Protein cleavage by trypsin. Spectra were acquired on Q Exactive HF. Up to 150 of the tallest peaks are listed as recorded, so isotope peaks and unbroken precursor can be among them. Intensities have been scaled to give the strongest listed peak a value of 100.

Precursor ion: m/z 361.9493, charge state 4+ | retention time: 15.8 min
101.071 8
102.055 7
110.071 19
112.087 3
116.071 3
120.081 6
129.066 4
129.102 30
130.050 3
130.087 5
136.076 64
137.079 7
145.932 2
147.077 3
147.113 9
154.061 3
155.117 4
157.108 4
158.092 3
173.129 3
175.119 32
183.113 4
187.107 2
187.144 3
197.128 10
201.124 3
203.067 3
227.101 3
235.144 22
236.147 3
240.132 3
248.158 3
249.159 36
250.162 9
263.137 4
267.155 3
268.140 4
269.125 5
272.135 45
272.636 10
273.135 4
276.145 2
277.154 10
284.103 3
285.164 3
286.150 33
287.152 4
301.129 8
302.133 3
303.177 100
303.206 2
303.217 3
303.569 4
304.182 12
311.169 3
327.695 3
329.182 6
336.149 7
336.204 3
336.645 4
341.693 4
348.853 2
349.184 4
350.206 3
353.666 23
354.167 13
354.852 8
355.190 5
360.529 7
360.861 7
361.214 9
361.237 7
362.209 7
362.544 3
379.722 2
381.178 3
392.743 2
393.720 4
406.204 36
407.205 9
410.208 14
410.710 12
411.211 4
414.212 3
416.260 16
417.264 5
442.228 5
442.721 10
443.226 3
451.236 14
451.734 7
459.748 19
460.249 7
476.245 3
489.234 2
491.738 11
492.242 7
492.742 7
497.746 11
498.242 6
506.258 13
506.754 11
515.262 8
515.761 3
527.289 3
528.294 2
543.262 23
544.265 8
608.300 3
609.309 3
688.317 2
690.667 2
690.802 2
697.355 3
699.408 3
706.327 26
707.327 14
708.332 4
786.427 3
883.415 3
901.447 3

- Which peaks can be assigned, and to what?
  175.12 [y1 +R], 303.18 [y2 +Q], 416.26 [y3 +I], 329.18 [b3 +KAE], 699.41 [b6 +KEL], 350.21 [b6²⁺], 786.43 [b7 +S], 393.72 [b7²⁺], 901.45 [b8 +D], 451.24 [b8²⁺], 515.26 [b9²⁺ +Q], 157.11 [y1-H2O], 158.09 [y1-NH3], 285.16 [y2-H2O], 286.15 [y2-NH3], 527.29 [y4-NH3], 183.11 [b2-NH3], 311.17 [b3-H2O], 341.69 [b6-NH3²⁺], 442.23 [b8-H2O²⁺], 442.72 [b8-NH3²⁺], 506.26 [b9-H2O²⁺], 101.07 [Q immonium], 102.06 [E immonium], 112.09 [R-NH3 immonium], 287.15 [y2-NH3 iso1], 417.26 [y3 iso1], 443.23 [b8-NH3²⁺ iso1], 451.73 [b8²⁺ iso1], 515.76 [b9²⁺ iso1]

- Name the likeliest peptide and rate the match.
  * KAEKELSDQIQR: confident

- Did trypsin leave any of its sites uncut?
  2, located after K1 and K4.

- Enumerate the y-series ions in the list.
  y1, y2 and y3.

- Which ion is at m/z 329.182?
  The peak at m/z 329.182 comes from b3, that is, the first 3 residues (KAE), charge 1+.

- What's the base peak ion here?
  mz=303.177; ion=y2; description=the last 2 residues (QR), charge 1+